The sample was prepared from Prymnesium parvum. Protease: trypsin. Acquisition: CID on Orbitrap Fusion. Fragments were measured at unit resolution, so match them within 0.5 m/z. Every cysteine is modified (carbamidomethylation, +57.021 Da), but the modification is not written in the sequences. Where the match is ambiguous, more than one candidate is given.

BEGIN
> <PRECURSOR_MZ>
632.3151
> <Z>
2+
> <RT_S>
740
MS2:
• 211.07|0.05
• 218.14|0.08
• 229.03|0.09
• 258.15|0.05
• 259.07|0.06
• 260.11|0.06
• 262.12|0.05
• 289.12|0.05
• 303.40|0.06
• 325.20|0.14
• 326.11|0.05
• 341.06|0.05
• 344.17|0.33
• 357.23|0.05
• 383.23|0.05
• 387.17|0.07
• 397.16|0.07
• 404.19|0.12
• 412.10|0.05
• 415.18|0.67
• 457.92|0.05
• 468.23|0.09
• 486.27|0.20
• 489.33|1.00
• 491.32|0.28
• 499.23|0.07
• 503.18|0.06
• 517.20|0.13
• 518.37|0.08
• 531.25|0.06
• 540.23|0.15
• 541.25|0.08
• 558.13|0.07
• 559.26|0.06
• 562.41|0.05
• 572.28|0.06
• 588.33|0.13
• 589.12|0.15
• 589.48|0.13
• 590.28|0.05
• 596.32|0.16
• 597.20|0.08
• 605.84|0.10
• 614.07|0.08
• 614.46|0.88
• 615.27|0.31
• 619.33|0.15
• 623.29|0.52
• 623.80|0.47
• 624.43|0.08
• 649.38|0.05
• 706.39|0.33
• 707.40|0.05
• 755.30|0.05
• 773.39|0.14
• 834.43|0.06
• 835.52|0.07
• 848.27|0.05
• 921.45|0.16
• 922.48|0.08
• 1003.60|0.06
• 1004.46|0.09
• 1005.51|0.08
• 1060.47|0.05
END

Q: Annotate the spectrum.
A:
404.19	y3 +TQR
491.32	y4 +S
562.41	y5 +A
619.33	y6 +G
706.39	y7 +S
834.43	y8 +Q
921.45	y9 +S
773.39	b9
387.17	y3-NH3
325.20	b4-H2O
755.30	b9-H2O
540.23	y11^2+ or b6-H2O
623.29	precursor-H2O^2+
707.40	y7 isotope
922.48	y9 isotope

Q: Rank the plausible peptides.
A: LASASQSGASTQR
Assignment confidence: 99%

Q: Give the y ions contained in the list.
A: y3, y4, y5, y6, y7, y8 and y9.

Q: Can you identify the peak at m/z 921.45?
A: Ion y9 is the peak at m/z 921.45: the last 9 residues (SQSGASTQR), charge 1+.

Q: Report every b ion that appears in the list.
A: b9.

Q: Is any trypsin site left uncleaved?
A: There are none.